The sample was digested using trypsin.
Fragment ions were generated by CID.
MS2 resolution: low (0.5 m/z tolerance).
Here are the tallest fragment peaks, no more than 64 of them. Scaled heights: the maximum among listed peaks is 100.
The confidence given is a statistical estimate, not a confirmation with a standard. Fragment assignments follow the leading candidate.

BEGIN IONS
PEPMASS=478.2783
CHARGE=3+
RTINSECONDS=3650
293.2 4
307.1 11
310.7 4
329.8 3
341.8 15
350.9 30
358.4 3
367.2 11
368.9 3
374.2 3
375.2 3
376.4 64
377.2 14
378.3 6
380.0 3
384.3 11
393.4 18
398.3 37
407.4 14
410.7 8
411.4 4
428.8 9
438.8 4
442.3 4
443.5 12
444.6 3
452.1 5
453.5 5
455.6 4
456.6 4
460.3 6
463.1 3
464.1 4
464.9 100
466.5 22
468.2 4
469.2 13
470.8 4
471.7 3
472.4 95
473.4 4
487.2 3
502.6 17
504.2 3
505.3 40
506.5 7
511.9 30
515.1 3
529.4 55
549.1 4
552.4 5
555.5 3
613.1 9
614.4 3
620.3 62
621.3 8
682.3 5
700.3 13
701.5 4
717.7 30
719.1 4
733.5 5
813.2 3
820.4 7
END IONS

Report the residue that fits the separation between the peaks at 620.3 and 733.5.
Taking the difference yields 113.2, in agreement with leucine or isoleucine (L/I), residue mass 113.1.

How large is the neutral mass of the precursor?
1431.813 Da, calculated as (m/z − 1.00728) × 3.

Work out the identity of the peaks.
307.1 (b3²⁺), 341.8 (b4-H2O²⁺), 350.9 (b4²⁺), 367.2 (b1 or y4²⁺), 376.4 (y1), 377.2 (y1 isotope), 398.3 (b5-H2O²⁺), 407.4 (b5²⁺), 410.7 (y5²⁺), 464.9 (b6²⁺), 466.5 (b2), 472.4 (prec-H2O³⁺), 505.3 (y2), 506.5 (y2 isotope), 529.4 (b7²⁺), 620.3 (y3), 621.3 (y3 isotope), 700.3 (b4), 733.5 (y4), 820.4 (y5)

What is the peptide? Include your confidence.
[TMT6plex]-HVFSLDEK[TMT6plex]
Match confidence: near certain, 99%

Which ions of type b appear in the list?
b2, b3, b4, b5, b6 and b7.

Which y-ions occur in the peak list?
y1, y2, y3, y4 and y5.